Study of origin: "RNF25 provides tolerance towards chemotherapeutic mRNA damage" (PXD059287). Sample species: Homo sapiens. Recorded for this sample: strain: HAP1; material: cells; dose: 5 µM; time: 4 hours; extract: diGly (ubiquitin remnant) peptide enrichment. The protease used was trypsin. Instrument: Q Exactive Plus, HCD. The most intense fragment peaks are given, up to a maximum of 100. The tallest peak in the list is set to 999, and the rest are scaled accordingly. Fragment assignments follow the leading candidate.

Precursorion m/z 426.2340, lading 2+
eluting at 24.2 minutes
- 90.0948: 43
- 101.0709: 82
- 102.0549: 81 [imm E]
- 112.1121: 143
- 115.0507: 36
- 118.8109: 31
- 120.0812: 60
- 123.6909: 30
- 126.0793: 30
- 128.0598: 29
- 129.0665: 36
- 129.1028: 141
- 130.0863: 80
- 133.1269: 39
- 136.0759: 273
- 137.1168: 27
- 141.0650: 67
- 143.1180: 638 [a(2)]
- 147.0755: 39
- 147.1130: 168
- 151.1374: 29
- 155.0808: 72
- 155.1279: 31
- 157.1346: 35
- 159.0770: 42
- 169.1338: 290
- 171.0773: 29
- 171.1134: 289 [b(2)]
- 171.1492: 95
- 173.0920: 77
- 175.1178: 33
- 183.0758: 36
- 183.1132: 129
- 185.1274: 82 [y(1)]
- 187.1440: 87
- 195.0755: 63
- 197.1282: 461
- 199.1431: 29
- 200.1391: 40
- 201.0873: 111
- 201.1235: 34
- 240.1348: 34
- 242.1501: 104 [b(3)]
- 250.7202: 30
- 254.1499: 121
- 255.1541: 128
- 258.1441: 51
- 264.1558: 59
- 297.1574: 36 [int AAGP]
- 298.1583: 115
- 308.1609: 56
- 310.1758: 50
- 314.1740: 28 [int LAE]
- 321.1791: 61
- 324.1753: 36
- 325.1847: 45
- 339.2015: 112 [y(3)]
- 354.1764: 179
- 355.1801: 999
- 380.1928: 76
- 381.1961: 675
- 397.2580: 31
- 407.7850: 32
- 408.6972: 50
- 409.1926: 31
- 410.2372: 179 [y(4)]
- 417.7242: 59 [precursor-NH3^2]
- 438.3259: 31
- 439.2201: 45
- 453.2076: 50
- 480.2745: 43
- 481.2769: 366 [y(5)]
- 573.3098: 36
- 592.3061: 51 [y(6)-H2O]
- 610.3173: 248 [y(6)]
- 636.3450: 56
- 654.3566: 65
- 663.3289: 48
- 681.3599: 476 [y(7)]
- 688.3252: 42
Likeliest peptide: GLAEAAGPR[+10.0083]
Estimated probability: 0.99
Alternative assignments: none
Modified residues: a heavy SILAC label on R9; Calculated mass: 850.4536 Da; Explained intensity: 30%; Backbone bonds with an ion: 6 of 8; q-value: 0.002; Source protein: Membrane protein FAM174A (FAM174A, Q8TBP5); Position in protein: 69-77; Taxon: Homo sapiens; Neutral mass: 850.453 Da